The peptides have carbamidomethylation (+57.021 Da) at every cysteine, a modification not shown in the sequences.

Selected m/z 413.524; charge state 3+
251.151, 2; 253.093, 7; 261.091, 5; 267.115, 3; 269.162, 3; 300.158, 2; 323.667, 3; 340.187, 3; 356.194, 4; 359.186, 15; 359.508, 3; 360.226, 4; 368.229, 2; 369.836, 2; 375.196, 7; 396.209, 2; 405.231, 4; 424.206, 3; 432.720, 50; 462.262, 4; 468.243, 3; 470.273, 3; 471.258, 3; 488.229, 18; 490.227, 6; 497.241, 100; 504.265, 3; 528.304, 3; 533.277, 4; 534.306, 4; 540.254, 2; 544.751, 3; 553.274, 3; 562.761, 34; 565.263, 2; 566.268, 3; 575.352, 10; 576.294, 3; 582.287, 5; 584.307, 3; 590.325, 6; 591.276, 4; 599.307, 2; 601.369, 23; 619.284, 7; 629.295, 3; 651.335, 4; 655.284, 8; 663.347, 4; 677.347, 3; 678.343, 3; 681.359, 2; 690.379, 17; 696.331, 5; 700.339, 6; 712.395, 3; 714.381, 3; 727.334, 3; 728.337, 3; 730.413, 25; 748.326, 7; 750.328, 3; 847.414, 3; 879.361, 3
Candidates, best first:
1) GGMEFARDEAR - 0.99
Mods: none | Formula: C50H79N17O18S | Matched intensity: 49% | Bond coverage: 8 of 10 | Order taken from the database: E9-R11
Assigned peaks:
  261.091 internal-ME
  323.667 y5(2+)
  359.186 y6(2+)
  375.196 y3
  424.206 y7-NH3(2+)
  432.720 y7(2+)
  490.227 y4
  497.241 y8(2+)
  562.761 y9(2+)
  591.276 y10(2+)
  629.295 y5-NH3
  700.339 y6-NH3
  847.414 y7-NH3

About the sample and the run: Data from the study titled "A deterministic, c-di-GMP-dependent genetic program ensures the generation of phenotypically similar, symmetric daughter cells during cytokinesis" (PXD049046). The sample was prepared from Myxococcus xanthus. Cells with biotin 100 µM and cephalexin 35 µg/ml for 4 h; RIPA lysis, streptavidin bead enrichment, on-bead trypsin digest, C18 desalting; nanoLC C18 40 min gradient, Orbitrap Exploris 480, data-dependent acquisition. Digestion protease: trypsin. Setup: Orbitrap Exploris 480, HCD.